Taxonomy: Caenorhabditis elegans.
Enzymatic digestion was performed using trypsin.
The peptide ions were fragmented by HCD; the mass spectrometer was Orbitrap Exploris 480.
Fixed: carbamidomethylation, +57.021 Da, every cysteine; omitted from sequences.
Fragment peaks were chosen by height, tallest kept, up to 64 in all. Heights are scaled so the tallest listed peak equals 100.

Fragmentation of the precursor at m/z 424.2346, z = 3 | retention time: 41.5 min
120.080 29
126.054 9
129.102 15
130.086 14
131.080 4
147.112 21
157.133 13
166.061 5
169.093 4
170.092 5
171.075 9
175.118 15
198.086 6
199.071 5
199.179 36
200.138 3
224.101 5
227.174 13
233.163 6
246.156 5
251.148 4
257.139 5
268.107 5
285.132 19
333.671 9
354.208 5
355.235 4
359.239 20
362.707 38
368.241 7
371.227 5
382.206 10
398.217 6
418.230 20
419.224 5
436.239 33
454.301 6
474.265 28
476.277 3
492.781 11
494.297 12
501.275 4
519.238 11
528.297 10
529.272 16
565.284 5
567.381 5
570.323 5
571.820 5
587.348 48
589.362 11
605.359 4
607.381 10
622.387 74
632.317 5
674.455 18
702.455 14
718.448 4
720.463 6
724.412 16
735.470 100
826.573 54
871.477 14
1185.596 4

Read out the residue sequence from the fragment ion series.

For precursor m/z 424.2346 and charge 3+: neutral mass 1269.682 Da.

Start at 19.018 (water plus a proton) and follow the y series from the C-terminus:
y1 175.118: +156.100 = R
y2 246.156: +71.038 = A
y3 359.239: +113.083 = L/I
y4 474.265: +115.026 = D
y5 587.348: +113.083 = L/I
y6 724.412: +137.064 = H
y7 871.477: +147.065 = F
Subtracting the last y ion from MH+: 399.21 = an unread stretch

Partial sequence: <gap 399.21>FHLDLAR. Read L as L or I.

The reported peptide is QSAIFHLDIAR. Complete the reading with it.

- QSAI: calculated 399.212, observed 399.21
The whole peptide comes to 1269.683 Da, against 1269.682 measured.

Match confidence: 99%
Peak labels:
- y1 +R, 175.118
- y2 +A, 246.156
- y3 +I, 359.239
- y4 +D, 474.265
- y5 +L, 587.348
- y6 +H, 724.412
- y6^2, 362.707
- y7 +F, 871.477
- y7^2, 436.239
- y8^2 +I, 492.781
- y9^2 +A, 528.297
- y10^2 +S, 571.820
- y5-NH3, 570.323
- b2-H2O, 198.086
- b2-NH3, 199.071
- b4-H2O, 382.206
- b5-H2O, 529.272
- b6-H2O^2, 333.671
- precursor-H2O^3, 418.230
- int. IFH, 398.217
- int. SAIF, 419.224
- Imm-F, 120.080